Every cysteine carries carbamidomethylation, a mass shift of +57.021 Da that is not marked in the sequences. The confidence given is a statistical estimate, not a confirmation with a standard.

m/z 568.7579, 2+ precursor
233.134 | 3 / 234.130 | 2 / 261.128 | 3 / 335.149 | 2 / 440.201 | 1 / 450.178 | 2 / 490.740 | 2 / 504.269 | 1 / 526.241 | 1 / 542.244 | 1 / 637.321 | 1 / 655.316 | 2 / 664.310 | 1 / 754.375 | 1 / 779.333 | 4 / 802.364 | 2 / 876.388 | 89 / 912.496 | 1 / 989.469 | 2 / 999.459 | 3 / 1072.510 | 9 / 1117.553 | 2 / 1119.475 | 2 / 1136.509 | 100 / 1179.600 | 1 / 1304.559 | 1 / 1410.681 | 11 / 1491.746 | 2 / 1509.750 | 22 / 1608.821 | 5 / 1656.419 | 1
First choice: M(+15.99)LPDK(+86.04)DCR
Estimated probability: 0.90
Modified residues: oxidation on M1 and hydroxyisobutyrylation on K5; Chemical formula: C45H77N13O17S2; Calculated mass: 1135.5002 Da; Mass error: +0.9 ppm; Intensity explained: 74%; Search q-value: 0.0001; Source protein: Cofilin-1 (Cfl1, P18760); Organism: Mus musculus; Neutral mass: 1135.501 Da; Order not fixed by the main ion series: C7-R8
What each peak is:
precursor	1136.509
y6	876.388
y5	779.333
a2	233.134
b2	261.128
y7	989.469
y2	335.149
y3	450.178
b6	802.364
internal PDK(+86.04)D	542.244
y4	664.310

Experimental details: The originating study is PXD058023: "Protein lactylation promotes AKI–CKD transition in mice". Source species: Mus musculus. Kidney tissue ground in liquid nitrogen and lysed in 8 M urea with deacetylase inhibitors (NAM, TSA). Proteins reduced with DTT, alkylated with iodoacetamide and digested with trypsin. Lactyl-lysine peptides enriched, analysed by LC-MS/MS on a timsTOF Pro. The peptides come from proteins digested with trypsin. Tandem mass spectra were obtained on timsTOF Pro. Note that fragments of known charge are reported as if singly charged.